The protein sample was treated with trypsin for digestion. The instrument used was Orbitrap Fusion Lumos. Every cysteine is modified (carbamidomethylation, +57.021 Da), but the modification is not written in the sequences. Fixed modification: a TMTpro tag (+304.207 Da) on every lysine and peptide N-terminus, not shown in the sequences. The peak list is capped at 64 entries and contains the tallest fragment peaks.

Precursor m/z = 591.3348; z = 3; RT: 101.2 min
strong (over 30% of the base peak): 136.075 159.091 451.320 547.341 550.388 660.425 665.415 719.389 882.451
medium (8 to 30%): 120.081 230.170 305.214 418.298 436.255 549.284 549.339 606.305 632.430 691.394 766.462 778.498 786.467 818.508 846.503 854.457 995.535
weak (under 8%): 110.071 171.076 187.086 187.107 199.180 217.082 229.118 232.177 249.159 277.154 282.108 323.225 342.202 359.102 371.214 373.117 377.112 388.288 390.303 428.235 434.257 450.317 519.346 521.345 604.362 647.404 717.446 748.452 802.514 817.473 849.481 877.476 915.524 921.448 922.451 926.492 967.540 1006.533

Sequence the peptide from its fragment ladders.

For the precursor at m/z 591.3348 in charge state 3+, the neutral mass is 1770.983 Da.

The y-ion series, read from the C-terminus, with a start of 19.018 (water plus a proton):
y1 451.320: +432.302 = K(+304.21)
y2 550.388: +99.068 = V
y3 665.415: +115.027 = D
y4 766.462: +101.047 = T
y5 926.492: +160.030 = C(+57.02)
The gap from the last y ion to the whole peptide (MH+) is 845.50, which corresponds to a stretch of undetermined residues

b ladder as read from the N-terminus, with a proton (1.007) as the base:
b1 418.298: +417.291 = L/I with the terminal +304.21
b2 547.341: +129.043 = E
b3 660.425: +113.084 = L/I
b4 846.503: +186.078 = W
b5 1006.533: +160.030 = C(+57.02)

The spectrum matches LELWCTDVK, whose calculated mass is 1770.984 Da. Caveat: nothing in these steps tells L from I.

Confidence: very high
What each peak is: 159.091 W immonium | 217.082 internal TD | 305.214 tag ion | 359.102 internal CTD-H2O | 377.112 internal CTD | 390.303 a1+ | 418.298 b1+ | 451.320 y1+ | 519.346 a2+ | 547.341 b2+ | 550.388 y2+ | 632.430 a3+ | 647.404 y3-H2O+ | 660.425 b3+ | 665.415 y3+ | 748.452 y4-H2O+ | 766.462 y4+ | 818.508 a4+ | 846.503 b4+ | 926.492 y5+ | 1006.533 b5+